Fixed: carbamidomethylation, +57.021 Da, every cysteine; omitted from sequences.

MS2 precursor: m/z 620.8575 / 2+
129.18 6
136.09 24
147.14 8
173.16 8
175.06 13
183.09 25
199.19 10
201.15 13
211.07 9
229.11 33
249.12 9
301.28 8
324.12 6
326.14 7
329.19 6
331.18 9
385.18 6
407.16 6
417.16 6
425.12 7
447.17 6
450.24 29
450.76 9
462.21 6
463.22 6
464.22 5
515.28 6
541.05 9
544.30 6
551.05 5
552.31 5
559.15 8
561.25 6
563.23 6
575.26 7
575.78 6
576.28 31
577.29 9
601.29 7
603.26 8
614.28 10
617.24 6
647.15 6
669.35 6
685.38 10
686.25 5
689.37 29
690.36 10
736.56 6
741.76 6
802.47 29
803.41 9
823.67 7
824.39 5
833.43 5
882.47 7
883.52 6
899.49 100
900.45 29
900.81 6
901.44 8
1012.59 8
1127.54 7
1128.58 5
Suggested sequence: IDLPLLNMGVR
Confidence in the match: 0.99
Next best: -
Formula: C55H97N15O15S
Theoretical neutral mass: 1239.7009 Da
Precursor error: -0.4 ppm
Explained intensity: 54%
Backbone bonds with an ion: 9 of 10
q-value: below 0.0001
Protein: phosphoglucomutase (alpha-D-glucose-1,6-bisphosphate-dependent) (Tery_0970, Q117H1)
Position in protein: 393-403
Observed mass: 1239.700 Da
Fragment annotation:
y1 175.06
y3 331.18
y4 462.21
y5 576.28
y6 689.37
y7 802.47
y8 899.49
y8(2+) 450.24
y9 1012.59
y10 1127.54
b2 229.11
b5 552.31
b2-H2O 211.07
b3-H2O 324.12
a2 201.15
y5 13C 577.29
y6 13C 690.36
y7 13C 803.41
y8 13C 900.45
y10 13C 1128.58

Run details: Organism(s): Trichodesmium erythraeum IMS101. Proteolysis: trypsin. Tandem mass spectra were obtained on Orbitrap Fusion. Low-resolution MS/MS; allow 0.5 m/z on fragment masses.